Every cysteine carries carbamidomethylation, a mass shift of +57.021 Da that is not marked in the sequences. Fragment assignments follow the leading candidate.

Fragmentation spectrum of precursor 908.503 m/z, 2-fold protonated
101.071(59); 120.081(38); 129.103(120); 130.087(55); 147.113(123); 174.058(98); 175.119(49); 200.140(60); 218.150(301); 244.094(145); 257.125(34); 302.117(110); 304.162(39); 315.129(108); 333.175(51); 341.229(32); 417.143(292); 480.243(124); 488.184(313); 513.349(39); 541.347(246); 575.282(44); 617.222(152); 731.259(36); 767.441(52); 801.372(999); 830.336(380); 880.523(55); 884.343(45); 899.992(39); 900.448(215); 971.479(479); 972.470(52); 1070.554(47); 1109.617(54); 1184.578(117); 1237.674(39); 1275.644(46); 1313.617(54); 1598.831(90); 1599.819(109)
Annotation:
Q immonium: 101.071
F immonium: 120.081
y1-18: 129.103
y1-17: 130.087
y1: 147.113
y2-18: 200.140
y2: 218.150
y3: 333.175
b3: 341.229
y4: 480.243
a5: 513.349
b5: 541.347
b7: 767.441
b8: 880.523
precursor-17(2+): 899.992
b10: 1109.617
b11: 1237.674
y11: 1275.644
b14: 1598.831
Match: RALTVPELTQQVFDAK
Confidence: near certain, 99%
Modifications: none; Molecular formula: C81H134N22O25; Calculated mass: 1814.9890 Da; Intensity explained: 29%; Bond coverage: 10 of 15; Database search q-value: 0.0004; Protein match: Tubulin beta chain (TUBB, P07437); Protein positions: 282-297; Termini: one end was not made by the enzyme

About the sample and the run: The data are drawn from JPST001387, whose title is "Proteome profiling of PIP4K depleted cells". This one is from Homo sapiens. Experimental condition: strain: U2OS; material: cells. Peptides were generated by digestion with trypsin. MS/MS acquired on Q Exactive.